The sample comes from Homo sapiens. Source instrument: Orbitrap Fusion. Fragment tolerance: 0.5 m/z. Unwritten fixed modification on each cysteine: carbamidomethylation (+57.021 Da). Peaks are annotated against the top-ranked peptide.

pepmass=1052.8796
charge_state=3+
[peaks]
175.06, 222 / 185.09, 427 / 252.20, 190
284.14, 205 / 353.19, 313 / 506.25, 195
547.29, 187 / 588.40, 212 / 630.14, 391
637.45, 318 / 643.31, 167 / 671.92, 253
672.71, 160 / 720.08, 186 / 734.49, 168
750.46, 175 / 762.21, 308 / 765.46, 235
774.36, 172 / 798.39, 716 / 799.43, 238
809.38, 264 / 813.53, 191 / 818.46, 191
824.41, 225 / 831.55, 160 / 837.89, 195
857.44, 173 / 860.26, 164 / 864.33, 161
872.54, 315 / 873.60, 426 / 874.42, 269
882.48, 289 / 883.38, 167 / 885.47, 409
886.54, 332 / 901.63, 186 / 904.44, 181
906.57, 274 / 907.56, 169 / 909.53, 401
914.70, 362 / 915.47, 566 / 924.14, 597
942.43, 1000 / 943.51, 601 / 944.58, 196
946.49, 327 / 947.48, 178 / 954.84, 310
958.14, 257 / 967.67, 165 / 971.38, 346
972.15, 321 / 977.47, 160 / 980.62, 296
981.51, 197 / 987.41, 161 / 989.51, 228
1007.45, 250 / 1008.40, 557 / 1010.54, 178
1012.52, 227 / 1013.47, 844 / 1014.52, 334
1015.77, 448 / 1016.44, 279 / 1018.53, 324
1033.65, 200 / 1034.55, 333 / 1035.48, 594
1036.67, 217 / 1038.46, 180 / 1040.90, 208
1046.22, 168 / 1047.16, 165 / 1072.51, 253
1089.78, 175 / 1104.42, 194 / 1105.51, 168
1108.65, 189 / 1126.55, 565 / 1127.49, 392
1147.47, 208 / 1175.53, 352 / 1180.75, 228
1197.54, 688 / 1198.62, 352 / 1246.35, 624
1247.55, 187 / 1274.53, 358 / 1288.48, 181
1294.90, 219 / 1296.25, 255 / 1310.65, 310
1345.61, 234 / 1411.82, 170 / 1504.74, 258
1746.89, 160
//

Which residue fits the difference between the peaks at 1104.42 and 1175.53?
The residue mass of alanine (A) is 71.04, which matches the gap of 71.11.

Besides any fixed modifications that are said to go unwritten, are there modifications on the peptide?
Yes. To report: a heavy SILAC label on R1, a heavy SILAC label on K2 and a heavy SILAC label on K34.

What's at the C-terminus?
Residue: lysine (K).

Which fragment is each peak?
252.20 y2 +PK(+8), 630.14 y6, 798.39 y8 +PA, 885.47 y9 +S, 942.43 y10 +G, 1013.47 y11 +A, 1126.55 y12 +L, 1197.54 y13 +A, 1310.65 y14 +L, 1411.82 y15 +T, 906.57 y20^2, 837.89 y29^3, 774.36 b7, 946.49 b9 +GD, 1104.42 b11 +SA, 1175.53 b12 +A, 588.40 b12^2, 1274.53 b13 +V, 1345.61 b14 +A, 809.38 b18^2, 873.60 b19^2 +Q, 924.14 b20^2 +T, 980.62 b21^2 +L, 1015.77 b22^2 +A, 1072.51 b23^2 +L, 864.33 b19-18^2, 799.43 y8 iso1, 943.51 y10 iso1, 947.48 b9 iso1, 1014.52 y11 iso1, 1105.51 b11 iso1, 1127.49 y12 iso1, 1198.62 y13 iso1

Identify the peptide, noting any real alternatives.
* R(+10)K(+8)VDEGAGDSAAVASGGAQTLALAGSPAPSGHPK(+8) - 99%

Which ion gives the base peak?
That peak, m/z 942.43, is y10: the last 10 residues (GSPAPSGHPK), charge 1+.

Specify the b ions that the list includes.
b7, b9, b11, b12, b13, b14, b18, b19, b20, b21, b22 and b23.

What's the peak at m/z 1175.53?
The ion at m/z 1175.53 is b12, corresponding to the first 12 residues (RKVDEGAGDSAA), charge 1+.